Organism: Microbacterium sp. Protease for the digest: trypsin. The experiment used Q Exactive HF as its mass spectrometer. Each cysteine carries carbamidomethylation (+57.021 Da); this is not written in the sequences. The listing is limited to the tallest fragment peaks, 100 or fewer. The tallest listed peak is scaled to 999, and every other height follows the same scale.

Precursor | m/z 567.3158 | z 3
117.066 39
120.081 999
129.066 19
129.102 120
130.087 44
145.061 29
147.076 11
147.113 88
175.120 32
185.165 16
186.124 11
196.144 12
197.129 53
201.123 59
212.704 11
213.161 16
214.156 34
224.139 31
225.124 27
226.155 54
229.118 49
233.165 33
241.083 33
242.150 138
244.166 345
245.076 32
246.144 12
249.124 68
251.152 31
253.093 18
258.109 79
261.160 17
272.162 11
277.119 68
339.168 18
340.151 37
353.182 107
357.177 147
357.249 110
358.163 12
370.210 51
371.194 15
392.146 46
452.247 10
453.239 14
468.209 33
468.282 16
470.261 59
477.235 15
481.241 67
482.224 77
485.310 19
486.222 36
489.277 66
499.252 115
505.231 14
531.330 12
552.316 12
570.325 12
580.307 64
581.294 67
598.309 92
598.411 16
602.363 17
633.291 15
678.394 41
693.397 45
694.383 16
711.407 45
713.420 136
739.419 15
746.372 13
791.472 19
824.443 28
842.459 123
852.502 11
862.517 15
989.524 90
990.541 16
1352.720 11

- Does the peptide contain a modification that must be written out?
  No modification to report.

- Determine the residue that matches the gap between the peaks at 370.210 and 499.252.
  Here the gap is 129.042, a match for glutamate (E) with its residue mass of 129.043.

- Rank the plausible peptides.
  QLQEVLFEDLQLPK, probability 0.99

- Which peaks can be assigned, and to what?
  y1 147.11; y2 244.17; y3 357.25; y4 485.31; y6 713.42; y7 842.46; y8 989.52; b2 242.15; b3 370.21; b4 499.25; b6 711.41; y1-H2O 129.10; y1-NH3 130.09; y2-H2O 226.16; y4-NH3 468.28; y7-H2O 824.44; b2-H2O 224.14; b2-NH3 225.12; b3-NH3 353.18; b4-H2O 481.24; b4-NH3 482.22; b5-H2O 580.31; b5-NH3 581.29; b6-H2O 693.40; b6-NH3 694.38; a2 214.16; int VL-CO 185.17; int EV-CO 201.12; int VL 213.16; int EV 229.12; int LF-CO 233.17; int ED 245.08; int FE-CO 249.12; int QE 258.11; int LF 261.16; int FE 277.12; int QEV-H2O 339.17; int EDL-H2O 340.15; int QEV 357.18; int EDL 358.16; int LQE 371.19; int FED 392.15; int LQEV 470.26; int EDLQ 486.22; int LFED 505.23; F immonium 120.08

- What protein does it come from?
  DNA polymerase I (polA, A0A4Y4B5C0, Microbacterium maritypicum), residues 533 to 546.